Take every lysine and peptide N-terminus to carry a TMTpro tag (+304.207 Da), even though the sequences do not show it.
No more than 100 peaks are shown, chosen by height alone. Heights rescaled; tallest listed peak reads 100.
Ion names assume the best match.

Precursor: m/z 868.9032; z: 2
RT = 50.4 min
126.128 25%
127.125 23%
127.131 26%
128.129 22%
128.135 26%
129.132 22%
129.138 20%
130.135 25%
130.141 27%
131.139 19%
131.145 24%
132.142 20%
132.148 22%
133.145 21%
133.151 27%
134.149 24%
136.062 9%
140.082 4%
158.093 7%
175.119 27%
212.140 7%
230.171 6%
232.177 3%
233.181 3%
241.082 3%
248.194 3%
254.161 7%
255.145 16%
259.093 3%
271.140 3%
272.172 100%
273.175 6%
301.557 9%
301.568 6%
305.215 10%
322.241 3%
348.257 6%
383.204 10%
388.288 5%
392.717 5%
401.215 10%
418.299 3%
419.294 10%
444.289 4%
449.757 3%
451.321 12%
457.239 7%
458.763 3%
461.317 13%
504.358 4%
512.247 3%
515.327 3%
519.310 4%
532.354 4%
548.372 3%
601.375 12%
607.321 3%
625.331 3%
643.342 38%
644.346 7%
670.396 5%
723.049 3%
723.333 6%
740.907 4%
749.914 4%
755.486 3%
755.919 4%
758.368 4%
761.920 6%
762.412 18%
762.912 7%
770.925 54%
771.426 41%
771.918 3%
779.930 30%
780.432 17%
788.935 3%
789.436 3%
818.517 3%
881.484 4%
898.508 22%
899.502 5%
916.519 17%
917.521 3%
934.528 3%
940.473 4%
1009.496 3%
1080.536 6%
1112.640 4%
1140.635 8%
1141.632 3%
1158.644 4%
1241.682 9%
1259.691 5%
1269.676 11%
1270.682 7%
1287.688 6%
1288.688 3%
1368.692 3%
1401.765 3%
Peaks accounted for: 175.119 = y1 +R; 272.172 = y2 +P; 401.215 = y3 +E; 643.342 = y5 +LE; 758.368 = y6 +D; 461.317 = b1 +R; 532.354 = b2 +A; 158.093 = y1-NH3; 254.161 = y2-H2O; 255.145 = y2-NH3; 383.204 = y3-H2O; 512.247 = y4-H2O; 625.331 = y5-H2O; 940.473 = y8-H3PO4; 515.327 = b2-NH3; 601.375 = b3-H3PO4; 504.358 = a2; 305.215 = intact tag; 126.128 = reporter; 127.125 = reporter; 127.131 = reporter; 128.129 = reporter; 128.135 = reporter; 129.132 = reporter; 129.138 = reporter; 130.135 = reporter; 130.141 = reporter; 131.139 = reporter; 131.145 = reporter; 132.142 = reporter; 132.148 = reporter; 133.145 = reporter; 133.151 = reporter; 134.149 = reporter; 273.175 = y2 isotope; 644.346 = y5 isotope
Peptide candidates:
* RAS(ph)S(ph)LDLEEPR (99%)
PTMs: phosphorylation on S3 and phosphorylation on S4; Chemical formula: C60[13C]7H116N18[15N]2O29P2; Error: +2.9 ppm; Bonds covered: 7 of 10; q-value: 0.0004; Protein match: SH3 domain and tetratricopeptide repeats 1 (Sh3tc1, G3X9F6); Location: 479-489; Species: Mus musculus; Precursor neutral mass: 1735.792 Da; Residues the ladder does not order: S3-L5, L7-E8

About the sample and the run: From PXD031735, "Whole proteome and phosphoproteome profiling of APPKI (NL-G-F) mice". Species of origin: Mus musculus. The sample: material: brain. The digestion used trypsin. Setup: Q Exactive HF, HCD.